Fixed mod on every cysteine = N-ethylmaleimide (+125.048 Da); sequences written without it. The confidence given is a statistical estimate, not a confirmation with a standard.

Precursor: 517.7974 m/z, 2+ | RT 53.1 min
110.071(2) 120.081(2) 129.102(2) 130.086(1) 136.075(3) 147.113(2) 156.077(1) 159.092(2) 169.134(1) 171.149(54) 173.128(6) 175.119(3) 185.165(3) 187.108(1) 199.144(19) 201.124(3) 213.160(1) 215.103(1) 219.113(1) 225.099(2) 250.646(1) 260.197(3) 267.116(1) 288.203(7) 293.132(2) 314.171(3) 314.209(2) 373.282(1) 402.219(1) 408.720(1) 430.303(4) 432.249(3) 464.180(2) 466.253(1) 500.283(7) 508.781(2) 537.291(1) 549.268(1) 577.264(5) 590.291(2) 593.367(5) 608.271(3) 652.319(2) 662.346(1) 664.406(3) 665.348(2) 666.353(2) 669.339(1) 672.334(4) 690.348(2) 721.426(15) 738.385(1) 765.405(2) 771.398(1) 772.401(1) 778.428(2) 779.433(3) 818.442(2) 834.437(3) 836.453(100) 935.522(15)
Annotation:
ion	m/z
y1-H2O	129.102
y1-NH3	130.086
imm Y	136.075
y1	147.113
a2	171.149
internal VD-CO	187.108
b2	199.144
internal VD	215.103
y2	260.197
b3	314.171
y3	373.282
y4	430.303
y5	593.367
y6	664.406
y7	721.426
y8-H2O	818.442
y8	836.453
y9	935.522
Assignment: VVDGAYGLLK (99%)
Modifications: none
Elemental formula: C48H79N11O14
Calculated mass: 1033.5808 Da
Explained intensity: 70%
Residues whose order the peaks leave open: none

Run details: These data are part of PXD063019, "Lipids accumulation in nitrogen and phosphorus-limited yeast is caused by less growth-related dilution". The study covers Yarrowia lipolytica and Rhodotorula toruloides. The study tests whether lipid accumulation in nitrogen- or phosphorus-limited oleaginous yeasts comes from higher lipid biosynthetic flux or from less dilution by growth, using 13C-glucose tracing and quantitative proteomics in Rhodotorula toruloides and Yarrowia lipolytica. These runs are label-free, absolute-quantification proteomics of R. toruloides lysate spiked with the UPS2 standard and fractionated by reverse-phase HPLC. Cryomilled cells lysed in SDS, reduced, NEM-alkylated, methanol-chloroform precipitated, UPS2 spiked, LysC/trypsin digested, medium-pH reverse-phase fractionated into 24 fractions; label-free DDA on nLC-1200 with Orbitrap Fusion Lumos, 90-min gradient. Experimental condition: strain: IFO0880; material: cells; method: label-free data-dependent acquisition, Orbitrap Fusion Lumos. Digest: trypsin. The experiment used HCD for fragmentation.